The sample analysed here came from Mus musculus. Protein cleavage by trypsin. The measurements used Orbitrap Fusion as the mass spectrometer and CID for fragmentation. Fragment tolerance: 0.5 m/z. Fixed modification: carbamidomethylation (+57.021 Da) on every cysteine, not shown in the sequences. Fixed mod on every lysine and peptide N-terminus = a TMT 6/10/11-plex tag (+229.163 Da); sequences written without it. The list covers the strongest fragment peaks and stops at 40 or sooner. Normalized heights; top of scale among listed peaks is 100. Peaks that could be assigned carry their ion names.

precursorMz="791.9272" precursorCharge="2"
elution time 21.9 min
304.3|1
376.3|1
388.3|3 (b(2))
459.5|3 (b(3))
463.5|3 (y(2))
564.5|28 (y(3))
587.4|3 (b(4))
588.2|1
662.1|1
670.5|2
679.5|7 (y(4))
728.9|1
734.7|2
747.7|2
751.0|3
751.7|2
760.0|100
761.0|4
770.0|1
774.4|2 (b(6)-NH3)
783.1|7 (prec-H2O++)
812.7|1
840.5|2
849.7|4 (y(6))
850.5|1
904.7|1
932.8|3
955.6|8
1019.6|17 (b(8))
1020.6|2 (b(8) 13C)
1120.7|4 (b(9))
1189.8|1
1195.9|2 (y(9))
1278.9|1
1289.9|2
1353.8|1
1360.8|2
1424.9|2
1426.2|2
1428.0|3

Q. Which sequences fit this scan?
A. GTAQM(ox)GIDTSK, 99%

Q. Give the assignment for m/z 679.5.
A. m/z 679.5 is identified as y(4), representing the last 4 residues (DTSK), charge 1+.

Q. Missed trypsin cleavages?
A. Count: 0.

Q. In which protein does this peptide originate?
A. Perilipin-4 (Plin4, O88492), residues 279 to 289.